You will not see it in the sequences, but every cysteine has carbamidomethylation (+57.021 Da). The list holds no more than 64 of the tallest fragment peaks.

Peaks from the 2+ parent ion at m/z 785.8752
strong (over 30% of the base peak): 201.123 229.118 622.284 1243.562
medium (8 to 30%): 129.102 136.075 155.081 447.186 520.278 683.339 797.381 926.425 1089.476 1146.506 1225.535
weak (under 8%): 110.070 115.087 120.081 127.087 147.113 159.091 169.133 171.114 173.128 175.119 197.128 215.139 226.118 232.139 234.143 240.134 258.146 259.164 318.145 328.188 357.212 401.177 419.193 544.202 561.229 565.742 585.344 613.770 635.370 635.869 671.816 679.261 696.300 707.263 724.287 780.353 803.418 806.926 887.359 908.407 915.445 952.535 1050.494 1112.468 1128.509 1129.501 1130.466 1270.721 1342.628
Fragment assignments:
y3 357.212
y4 520.278
y5 683.339
y6 797.381
y7 926.425
y8 1089.476
y9 1146.506
y10 1243.562
y10^2+ 622.284
y11 1342.628
y11^2+ 671.816
b2 229.118
b3 328.188
y6-NH3 780.353
y7-H2O 908.407
y10-NH3^2+ 613.770
a2 201.123
internal PG-CO 127.087
internal PG 155.081
internal VP-CO 169.133
internal VP 197.128
internal D(-h2o)K 226.118
internal PGY 318.145
internal PGYE 447.186
internal PGYEN 561.229
internal PGYENY 724.287
imm. Y 136.075
ID: VEVPGYENYYD(-h2o)KL
Confidence: 0.85
Could also be: other, probability 0.15
Modified residues: dehydration on D11; Elemental formula: C74H103N15O23; Mass error: +0.5 ppm; Matched intensity: 80%; Protein: Elongation factor 2 (SMACR_00852, A0A8S9A7J5); Protein positions: 832-844; Protein's organism: Sordaria macrospora

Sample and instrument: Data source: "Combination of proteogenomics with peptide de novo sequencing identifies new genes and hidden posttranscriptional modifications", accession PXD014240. The sample is from Sordaria macrospora. Recorded for this sample: strain: R19027 (wild type); genotype: wild type; genome: PRJNA391581; material: mycelium; time: 7 days; medium: BMM liquid medium; method: trypsin digestion, pH 8. Digested with trypsin.